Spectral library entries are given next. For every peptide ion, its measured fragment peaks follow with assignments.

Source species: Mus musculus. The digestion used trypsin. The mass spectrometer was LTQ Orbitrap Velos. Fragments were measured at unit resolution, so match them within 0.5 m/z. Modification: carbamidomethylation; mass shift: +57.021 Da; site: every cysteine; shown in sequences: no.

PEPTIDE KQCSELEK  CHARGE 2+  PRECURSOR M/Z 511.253
146.87=20 <y1>
174.69=20
200.05=13
217.91=12
222.80=13
225.85=17
233.98=19
238.83=24 <b2-H2O>
239.99=20
257.03=12 <b2>
257.97=13 <y2-H2O>
337.05=25
381.05=16
389.03=21 <y3 or a3>
390.06=14
416.88=18 <b3>
422.00=15
437.99=13 <b7(2+) or y7-H2O(2+)>
452.94=21
470.08=12
477.11=19
483.19=18
488.19=12
492.93=12
494.07=42
499.02=15
605.08=13 <y5>
618.97=13
632.95=36 <b5>
718.12=14
735.32=23
746.20=17 <b6>
765.14=57 <y6>
766.15=16 <y6 isotope>
778.07=25
840.16=12
875.10=49 <b7>
876.12=59 <y7-NH3>
893.06=100 <y7>
894.09=54 <y7 isotope>
How sure: 0.99